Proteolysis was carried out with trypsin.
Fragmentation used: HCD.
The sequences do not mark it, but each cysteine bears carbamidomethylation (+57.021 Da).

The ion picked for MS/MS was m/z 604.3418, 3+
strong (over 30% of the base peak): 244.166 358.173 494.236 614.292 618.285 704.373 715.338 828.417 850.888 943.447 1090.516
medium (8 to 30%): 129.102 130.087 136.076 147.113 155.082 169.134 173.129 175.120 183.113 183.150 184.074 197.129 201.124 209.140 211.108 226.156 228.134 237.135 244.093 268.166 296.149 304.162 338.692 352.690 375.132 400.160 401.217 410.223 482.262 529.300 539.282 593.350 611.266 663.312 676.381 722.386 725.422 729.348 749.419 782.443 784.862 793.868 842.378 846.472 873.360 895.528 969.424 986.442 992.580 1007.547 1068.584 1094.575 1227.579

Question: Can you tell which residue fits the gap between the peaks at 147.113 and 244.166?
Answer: A difference of 97.053 is observed; it matches proline (P), residue mass 97.053.

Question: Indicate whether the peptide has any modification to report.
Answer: No.

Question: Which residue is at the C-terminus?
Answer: Lysine, i.e. K.

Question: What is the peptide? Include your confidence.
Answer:
- EPERPLPPLGPVAVDPK | near certain

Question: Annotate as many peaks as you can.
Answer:
ion	m/z
y1 +K	147.113
y2 +P	244.166
y5 +AVD	529.300
y7 +PV	725.422
y8 +G	782.443
y9 +L	895.528
y10 +P	992.580
b6	722.386
b7++ +P	410.223
y1-H2O	129.102
y1-NH3	130.087
y2-H2O	226.156
y12-NH3++	593.350
b4-H2O	494.236
b5-H2O++	296.149
b6-H2O	704.373
b6-H2O++	352.690
b7-H2O++	401.217
b10-H2O	1068.584
int PLG	268.166
int PVAVD	482.262
Likely also present: INEMVHFDLPGQEER, 3+, precursor 605.29. Ions: y1 175.120, b2 228.134, y2 304.162, y5 618.285, y6 715.338, y8 943.447, b8 986.442, y9 1090.516, y10 1227.579